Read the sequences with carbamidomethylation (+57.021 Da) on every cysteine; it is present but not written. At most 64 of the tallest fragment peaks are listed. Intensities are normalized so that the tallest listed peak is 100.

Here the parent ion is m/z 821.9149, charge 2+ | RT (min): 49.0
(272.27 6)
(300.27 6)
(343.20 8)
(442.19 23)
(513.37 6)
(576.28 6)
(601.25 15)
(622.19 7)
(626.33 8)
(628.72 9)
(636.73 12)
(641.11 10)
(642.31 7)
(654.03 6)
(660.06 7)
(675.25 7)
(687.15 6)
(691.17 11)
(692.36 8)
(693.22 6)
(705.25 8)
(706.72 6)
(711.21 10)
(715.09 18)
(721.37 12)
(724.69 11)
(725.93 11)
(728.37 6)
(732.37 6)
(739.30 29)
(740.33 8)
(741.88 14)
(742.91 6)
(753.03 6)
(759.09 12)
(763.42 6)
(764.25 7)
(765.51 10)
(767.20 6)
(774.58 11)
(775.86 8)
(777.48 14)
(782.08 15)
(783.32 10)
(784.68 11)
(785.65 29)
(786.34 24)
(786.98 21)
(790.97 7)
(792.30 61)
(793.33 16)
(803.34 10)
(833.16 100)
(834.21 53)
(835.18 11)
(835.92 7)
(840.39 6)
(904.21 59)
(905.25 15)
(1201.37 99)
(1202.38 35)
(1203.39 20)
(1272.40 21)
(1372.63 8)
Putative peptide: AAEVAPSLAPPEEFSK
P(correct): 90%
Chemical formula: C74H115N17O25; Calculated monoisotopic mass: 1641.8250 Da; Matched intensity: 58%; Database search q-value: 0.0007; Protein match: Motility protein fimV (fimV, Q88LE1); Location: 54-69; Taxon: Pseudomonas putida
Assigned peaks: 442.19 = b5, 601.25 = y11^2, 622.19 = y5-17, 636.73 = y12^2, 711.21 = a8, 739.30 = b8, 740.33 = b8 iso1, 741.88 = y14-18^2, 786.34 = y15^2, 792.30 = b9-18, 793.33 = b9-18 iso1, 833.16 = y7, 834.21 = y7 iso1, 904.21 = y8, 905.25 = y8 iso1, 1201.37 = y11, 1202.38 = y11 iso1, 1272.40 = y12

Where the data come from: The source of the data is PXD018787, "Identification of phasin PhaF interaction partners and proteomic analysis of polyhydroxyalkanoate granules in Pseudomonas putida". Organism: Pseudomonas putida KT2440. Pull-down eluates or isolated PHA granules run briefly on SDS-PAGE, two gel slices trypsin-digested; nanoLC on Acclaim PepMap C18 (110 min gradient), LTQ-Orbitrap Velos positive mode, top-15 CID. The sample: strain: KT2440; material: PHA granules; medium: M63 nitrogen-limited minimal medium with 15 mM sodium octanoate; time: 24 hours; extract: glycerol gradient granule isolation. Proteins were digested with trypsin. These are CID spectra acquired on LTQ Orbitrap Velos. MS2 resolution: low (0.5 m/z tolerance).